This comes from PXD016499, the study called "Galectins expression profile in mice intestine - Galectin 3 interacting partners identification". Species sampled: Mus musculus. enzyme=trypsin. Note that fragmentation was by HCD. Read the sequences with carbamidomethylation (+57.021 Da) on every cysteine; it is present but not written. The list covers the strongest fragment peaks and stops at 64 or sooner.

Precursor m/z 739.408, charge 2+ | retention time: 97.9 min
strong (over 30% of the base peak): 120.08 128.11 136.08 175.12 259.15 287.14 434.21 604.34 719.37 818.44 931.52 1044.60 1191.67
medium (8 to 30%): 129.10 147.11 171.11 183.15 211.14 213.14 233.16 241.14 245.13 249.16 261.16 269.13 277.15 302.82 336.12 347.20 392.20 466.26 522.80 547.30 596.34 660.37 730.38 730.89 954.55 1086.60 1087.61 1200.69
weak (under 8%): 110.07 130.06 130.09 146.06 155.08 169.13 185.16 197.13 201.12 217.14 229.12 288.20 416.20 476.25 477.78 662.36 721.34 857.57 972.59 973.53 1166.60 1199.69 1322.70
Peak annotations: 175.12: y1 +R; 347.20: y3 +TA; 476.25: y4 +E; 604.34: y5 +K; 719.37: y6 +D; 818.44: y7 +V; 931.52: y8 +L; 466.26: y8++; 1044.60: y9 +L; 522.80: y9++; 1191.67: y10 +F; 596.34: y10++; 1322.70: y11 +M; 287.14: b2 +(+42.01)-IM; 434.21: b3 +F; 547.30: b4 +L; 660.37: b5 +L; 269.13: b2-H2O; 416.20: b3-H2O; 128.11: a1; 259.15: a2; 730.89: precursor-NH3++; 233.16: internal FL-CO; 261.16: internal FL; 120.08: immonium F
Peptide: (+42.01)-IMFLLVDKETAR
Estimated probability: 0.65
Observed mass: 1476.801 Da